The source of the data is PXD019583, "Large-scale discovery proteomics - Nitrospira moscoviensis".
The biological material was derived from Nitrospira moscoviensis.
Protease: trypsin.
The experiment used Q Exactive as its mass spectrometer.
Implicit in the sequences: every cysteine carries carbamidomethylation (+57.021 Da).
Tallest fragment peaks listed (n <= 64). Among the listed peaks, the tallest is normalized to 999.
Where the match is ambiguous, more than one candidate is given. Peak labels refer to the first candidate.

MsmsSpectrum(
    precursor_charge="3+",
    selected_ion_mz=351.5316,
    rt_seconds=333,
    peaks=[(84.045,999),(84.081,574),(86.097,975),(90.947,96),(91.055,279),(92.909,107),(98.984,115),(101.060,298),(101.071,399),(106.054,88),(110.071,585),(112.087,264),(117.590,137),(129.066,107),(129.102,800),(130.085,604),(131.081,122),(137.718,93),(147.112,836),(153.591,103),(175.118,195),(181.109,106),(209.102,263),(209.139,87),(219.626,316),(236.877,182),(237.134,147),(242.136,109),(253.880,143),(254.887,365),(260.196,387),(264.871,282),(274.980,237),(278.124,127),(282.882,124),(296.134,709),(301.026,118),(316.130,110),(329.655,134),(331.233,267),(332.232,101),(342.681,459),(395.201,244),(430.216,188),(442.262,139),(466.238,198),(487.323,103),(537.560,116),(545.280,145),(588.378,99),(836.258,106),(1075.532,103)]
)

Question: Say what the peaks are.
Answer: 147.112 is y1 +K, 260.196 is y2 +L, 331.233 is y3 +A, 296.134 is b3 +SAH, 395.201 is b4 +V, 466.238 is b5 +A, 129.102 is y1-H2O, 130.085 is y1-NH3, 442.262 is y4-NH3, 278.124 is b3-H2O, 131.081 is a2, 84.045 is Q-NH3 immonium, 84.081 is K-NH3 immonium, 86.097 is L/I immonium, 101.071 is Q immonium, 110.071 is H immonium

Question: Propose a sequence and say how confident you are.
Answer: SAHVAQQALK
Estimated probability: 99%
Also possible: none

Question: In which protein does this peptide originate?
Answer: Aconitate hydratase A (acnA, A0A0K2G845), residues 367 to 376.

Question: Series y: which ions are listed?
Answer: y1, y2 and y3.

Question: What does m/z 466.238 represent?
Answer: Identity of m/z 466.238: b5 - the first 5 residues (SAHVA), charge 1+.

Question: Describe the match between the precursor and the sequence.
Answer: theoretical_mz=351.5331; error=-4.2 ppm.